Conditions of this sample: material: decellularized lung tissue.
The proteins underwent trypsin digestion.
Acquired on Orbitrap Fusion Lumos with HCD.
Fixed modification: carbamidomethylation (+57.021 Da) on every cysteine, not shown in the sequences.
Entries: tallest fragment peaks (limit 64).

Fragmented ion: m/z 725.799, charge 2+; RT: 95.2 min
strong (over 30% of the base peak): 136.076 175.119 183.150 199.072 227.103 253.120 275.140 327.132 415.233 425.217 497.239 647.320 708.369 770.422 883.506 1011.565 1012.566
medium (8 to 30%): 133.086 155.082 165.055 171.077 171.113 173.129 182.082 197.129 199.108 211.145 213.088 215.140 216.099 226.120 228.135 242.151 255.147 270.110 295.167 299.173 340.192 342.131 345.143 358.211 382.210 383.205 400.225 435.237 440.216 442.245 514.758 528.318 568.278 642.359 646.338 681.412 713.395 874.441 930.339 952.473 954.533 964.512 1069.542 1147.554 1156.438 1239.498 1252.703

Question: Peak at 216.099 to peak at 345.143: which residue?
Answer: The gap amounts to 129.044; the matching residue is glutamate (E) at residue mass 129.043.

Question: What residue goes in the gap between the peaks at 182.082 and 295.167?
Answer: Taking the difference yields 113.085, in agreement with leucine or isoleucine (L/I), residue mass 113.084.

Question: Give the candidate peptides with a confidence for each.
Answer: SQECYFDPELY (near certain)

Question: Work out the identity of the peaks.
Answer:
327.132,b3-H2O+
199.072,b2-NH3+
136.076,imm(Y)
182.082,y1+
295.167,y2+
216.099,b2+
930.339,b7+
1156.438,b9+
345.143,b3+